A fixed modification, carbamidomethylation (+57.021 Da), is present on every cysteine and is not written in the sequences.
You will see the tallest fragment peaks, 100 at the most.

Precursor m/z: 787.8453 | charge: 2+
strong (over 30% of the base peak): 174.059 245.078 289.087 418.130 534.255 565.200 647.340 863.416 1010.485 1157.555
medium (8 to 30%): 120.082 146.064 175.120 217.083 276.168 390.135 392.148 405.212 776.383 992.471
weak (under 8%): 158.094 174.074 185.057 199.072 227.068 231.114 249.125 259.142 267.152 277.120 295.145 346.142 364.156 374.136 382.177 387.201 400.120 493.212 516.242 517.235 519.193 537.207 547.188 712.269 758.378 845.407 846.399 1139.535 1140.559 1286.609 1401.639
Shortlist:
  [Acetyl]-MDEFFSEIEETR (99%)
PTMs: acetylation on the N-terminus; Molecular formula: C68H99N15O26S; Theoretical neutral mass: 1573.6606 Da; Precursor error: +9.8 ppm; Matched intensity: 96%; Bonds covered: 11 of 11; Protein's organism: Homo sapiens; Neutral mass: 1573.676 Da
Ion assignments: immonium F = 120.082 | a1 = 146.064 | y1-17 = 158.094 | b1 = 174.059 | y1 = 175.120 | SE-18 internal = 199.072 | SE internal = 217.083 | DE-18 internal = 227.068 | DE internal = 245.078 | EF-28 internal = 249.125 | y2-17 = 259.142 | FF-28 internal = 267.152 | y2 = 276.168 | EF internal = 277.120 | b2 = 289.087 | FF internal = 295.145 | DEF-18 internal = 374.136 | FFS internal = 382.177 | y3-18 = 387.201 | a3 = 390.135 | DEF internal = 392.148 | b3-18 = 400.120 | y3 = 405.212 | b3 = 418.130 | y4-18 = 516.242 | y4 = 534.255 | a4 = 537.207 | b4-18 = 547.188 | b4 = 565.200 | y5 = 647.340 | b5 = 712.269 | y6-18 = 758.378 | y6 = 776.383 | y7-18 = 845.407 | y7 = 863.416 | y8-18 = 992.471 | y8 = 1010.485 | y9-18 = 1139.535 | y9 = 1157.555 | y10 = 1286.609

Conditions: The analysed material came from Homo sapiens. Peptides were fragmented with HCD.